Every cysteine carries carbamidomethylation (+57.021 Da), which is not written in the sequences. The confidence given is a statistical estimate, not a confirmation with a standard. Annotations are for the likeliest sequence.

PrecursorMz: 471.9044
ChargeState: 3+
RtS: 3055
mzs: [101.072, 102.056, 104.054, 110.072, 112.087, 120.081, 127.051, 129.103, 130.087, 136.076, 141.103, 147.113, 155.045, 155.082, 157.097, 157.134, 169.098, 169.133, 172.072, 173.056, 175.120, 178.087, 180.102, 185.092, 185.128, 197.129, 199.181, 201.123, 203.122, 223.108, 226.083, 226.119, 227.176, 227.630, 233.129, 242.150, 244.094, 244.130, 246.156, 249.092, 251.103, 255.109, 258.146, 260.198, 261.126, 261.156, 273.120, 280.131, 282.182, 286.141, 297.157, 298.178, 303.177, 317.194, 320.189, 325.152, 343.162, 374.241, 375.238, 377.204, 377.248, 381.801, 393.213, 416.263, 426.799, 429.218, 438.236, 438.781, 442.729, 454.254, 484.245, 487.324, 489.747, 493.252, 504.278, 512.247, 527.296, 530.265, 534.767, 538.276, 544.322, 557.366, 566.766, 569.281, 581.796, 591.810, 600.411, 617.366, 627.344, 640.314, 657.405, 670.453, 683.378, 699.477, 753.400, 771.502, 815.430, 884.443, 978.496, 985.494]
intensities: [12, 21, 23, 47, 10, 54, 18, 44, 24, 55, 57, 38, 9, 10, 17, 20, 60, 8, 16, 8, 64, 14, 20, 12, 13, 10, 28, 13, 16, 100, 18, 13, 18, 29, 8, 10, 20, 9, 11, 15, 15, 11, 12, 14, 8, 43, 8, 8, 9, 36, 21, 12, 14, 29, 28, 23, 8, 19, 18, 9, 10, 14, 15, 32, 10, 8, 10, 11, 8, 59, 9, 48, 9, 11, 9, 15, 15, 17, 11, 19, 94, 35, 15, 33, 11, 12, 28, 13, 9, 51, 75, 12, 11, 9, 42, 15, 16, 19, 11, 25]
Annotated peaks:
y_1 175.120
y_2 246.156
y_3 317.194
y_4 454.254
y_4(2+) 227.630
y_5 569.281
y_6 640.314
y_7 753.400
y_7(2+) 377.204
y_8 884.443
y_8(2+) 442.729
y_9 985.494
y_9(2+) 493.252
y_10(2+) 566.766
b_2 169.098
b_3 282.182
b_4 429.218
b_5 530.265
y_9-H2O(2+) 484.245
y_10-CH4SO(2+) 534.767
a_2 141.103
imm(M) 104.054
imm(H) 110.072
imm(R-NH3) 112.087
Match: PAIM[Oxidation]TMLADHAAR
ID confidence: very high, 99%
Mods: oxidation on M4
Formula: C59H100N18O18S2
Calculated monoisotopic mass: 1412.6904 Da
Precursor mass error: +0.7 ppm
Intensity explained: 30%
Bond coverage: 11 of 12
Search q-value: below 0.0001
From protein: Exportin-1 (XPO1, O14980)
Residues whose order the peaks leave open: P1-A2

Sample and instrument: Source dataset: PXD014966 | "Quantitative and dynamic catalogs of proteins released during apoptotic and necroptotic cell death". The sample under study is from Homo sapiens. The study maps proteins released by human myeloid cells undergoing TNF-induced apoptosis or necroptosis using label-free proteomics in time-course experiments. These runs are total proteomes of cells treated with vehicle, a caspase inhibitor, or TNF plus a SMAC mimetic for 1 to 7 hours. Recorded for this sample: time: 7 h; method: label-free. The digest was prepared with trypsin. MS2 fragmentation method: HCD.